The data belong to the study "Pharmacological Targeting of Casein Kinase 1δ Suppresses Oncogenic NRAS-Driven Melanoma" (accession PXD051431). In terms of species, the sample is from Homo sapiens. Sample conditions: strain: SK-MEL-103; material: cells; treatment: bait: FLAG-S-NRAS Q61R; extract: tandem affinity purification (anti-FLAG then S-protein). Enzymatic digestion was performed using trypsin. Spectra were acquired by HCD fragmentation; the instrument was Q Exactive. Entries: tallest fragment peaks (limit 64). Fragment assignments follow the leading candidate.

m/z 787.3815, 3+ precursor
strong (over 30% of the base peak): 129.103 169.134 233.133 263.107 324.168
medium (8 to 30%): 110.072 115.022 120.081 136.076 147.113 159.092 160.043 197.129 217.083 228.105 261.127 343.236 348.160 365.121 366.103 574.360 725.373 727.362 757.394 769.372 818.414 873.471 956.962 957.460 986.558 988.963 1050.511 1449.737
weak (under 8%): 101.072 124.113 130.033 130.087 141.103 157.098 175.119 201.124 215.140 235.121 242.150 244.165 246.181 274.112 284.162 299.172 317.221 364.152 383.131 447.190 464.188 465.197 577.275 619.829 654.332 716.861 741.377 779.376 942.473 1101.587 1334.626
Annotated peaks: 110.07 = imm H, 120.08 = imm F, 129.10 = y1-18, 130.09 = y1-17, 147.11 = y1, 159.09 = imm W, 197.13 = b2-64, 201.12 = int IS, 217.08 = int SE, 233.13 = a2, 246.18 = y2, 261.13 = b2, 284.16 = b3-64, 317.22 = y3, 348.16 = b3, 364.15 = int SEF, 464.19 = int PNHD, 465.20 = int SEFT, 574.36 = y5, 577.28 = int PNHDL, 619.83 = y11^2, 716.86 = y13-17^2, 725.37 = y13^2, 818.41 = y14^2, 873.47 = y8, 942.47 = y16^2, 986.56 = y9, 1050.51 = y18^2, 1101.59 = y10, 1449.74 = y13
Candidates, best first:
1) M(+15.99)ISEFTWPNHDLPSDKEAVK (prob. 99%)
Modified residues: oxidation on M1 | Elemental formula: C105H158N26O34S | Matched intensity: 53% | Bond coverage: 13 of 19 | Taxon: Homo sapiens | Order taken from the database: M1-I2, F5-T6, P8-N9, P13-D15, K16-E17